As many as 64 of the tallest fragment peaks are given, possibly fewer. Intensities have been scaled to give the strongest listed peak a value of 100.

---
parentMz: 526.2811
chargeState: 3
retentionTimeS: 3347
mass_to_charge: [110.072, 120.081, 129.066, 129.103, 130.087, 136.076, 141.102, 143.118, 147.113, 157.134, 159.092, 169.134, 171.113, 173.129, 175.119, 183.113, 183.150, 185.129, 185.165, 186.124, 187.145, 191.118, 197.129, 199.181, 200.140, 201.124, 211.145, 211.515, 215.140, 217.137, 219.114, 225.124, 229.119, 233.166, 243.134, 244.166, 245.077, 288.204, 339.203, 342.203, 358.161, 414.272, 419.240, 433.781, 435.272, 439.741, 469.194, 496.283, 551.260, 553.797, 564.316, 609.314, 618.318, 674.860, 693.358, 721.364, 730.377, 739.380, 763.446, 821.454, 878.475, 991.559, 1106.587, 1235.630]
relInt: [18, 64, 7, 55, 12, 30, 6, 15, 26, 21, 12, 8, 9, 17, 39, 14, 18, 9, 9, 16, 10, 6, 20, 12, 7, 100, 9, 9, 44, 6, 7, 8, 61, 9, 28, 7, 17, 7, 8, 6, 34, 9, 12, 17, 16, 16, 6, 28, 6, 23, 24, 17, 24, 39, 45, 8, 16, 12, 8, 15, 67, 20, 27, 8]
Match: VELEDLGKEEFLR (almost certain, 99%)
Modifications: none
Molecular formula: C70H113N17O24
Calculated mass: 1575.8144 Da
Backbone bonds with an ion: 12 of 12
What each peak is: 120.081 is imm(F), 143.118 is internal LG-CO, 171.113 is internal LG, 175.119 is y1, 186.124 is internal GK, 201.124 is a2, 215.140 is internal EL-CO, 225.124 is internal EL-H2O, 229.119 is b2, 243.134 is internal EL, 245.077 is internal ED, 288.204 is y2, 342.203 is b3, 358.161 is internal LED, 435.272 is y3, 439.741 is y7 2+, 496.283 is y8 2+, 553.797 is y9 2+, 564.316 is y4, 609.314 is y10-H2O 2+, 618.318 is y10 2+, 674.860 is y11 2+, 693.358 is y5, 730.377 is y12-H2O 2+, 739.380 is y12 2+, 821.454 is y6, 878.475 is y7, 991.559 is y8, 1106.587 is y9, 1235.630 is y10

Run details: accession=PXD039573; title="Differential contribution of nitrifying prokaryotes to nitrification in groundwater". The sample: material: groundwater filter biomass (0.2 µm); setting: karstic carbonate rock aquifer groundwater; extract: phenol-chloroform protein extract, in-gel tryptic digest. Proteolytic enzyme: trypsin. The spectra come from Q Exactive HF, and fragmentation was by HCD.